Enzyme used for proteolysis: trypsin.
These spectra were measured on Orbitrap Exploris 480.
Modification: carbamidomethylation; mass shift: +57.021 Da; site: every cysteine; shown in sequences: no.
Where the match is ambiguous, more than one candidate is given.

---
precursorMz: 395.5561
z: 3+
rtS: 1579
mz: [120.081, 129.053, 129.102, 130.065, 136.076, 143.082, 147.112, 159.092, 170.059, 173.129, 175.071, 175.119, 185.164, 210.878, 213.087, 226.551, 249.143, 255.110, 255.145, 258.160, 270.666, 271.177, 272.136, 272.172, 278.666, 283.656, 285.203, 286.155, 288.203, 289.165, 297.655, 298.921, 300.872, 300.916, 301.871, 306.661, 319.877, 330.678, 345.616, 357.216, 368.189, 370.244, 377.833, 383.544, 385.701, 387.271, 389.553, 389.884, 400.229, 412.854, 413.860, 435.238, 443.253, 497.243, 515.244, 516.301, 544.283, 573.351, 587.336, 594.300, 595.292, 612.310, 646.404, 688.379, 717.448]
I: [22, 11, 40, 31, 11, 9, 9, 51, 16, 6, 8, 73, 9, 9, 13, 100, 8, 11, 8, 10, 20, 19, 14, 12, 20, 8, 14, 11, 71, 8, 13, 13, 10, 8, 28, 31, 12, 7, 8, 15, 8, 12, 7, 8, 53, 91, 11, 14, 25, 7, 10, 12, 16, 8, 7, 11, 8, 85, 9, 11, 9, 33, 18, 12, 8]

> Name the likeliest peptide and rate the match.
DRKPDWVIR
How sure: 0.99

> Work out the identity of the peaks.
y1	175.119
y2	288.203
y3	387.271
y4	573.351
y5	688.379
y8+++	357.216
b2	272.136
b3	400.229
b4++	249.143
b5	612.310
b5++	306.661
y2-NH3	271.177
y3-NH3	370.244
y4-NH3++	278.666
b2-NH3	255.110
b5-H2O	594.300
b5-H2O++	297.655
p-H2O+++	389.553
p-NH3+++	389.884
internal PD	213.087
internal WV-CO	258.160
internal RK	285.203
internal WV	286.155
immonium W	159.092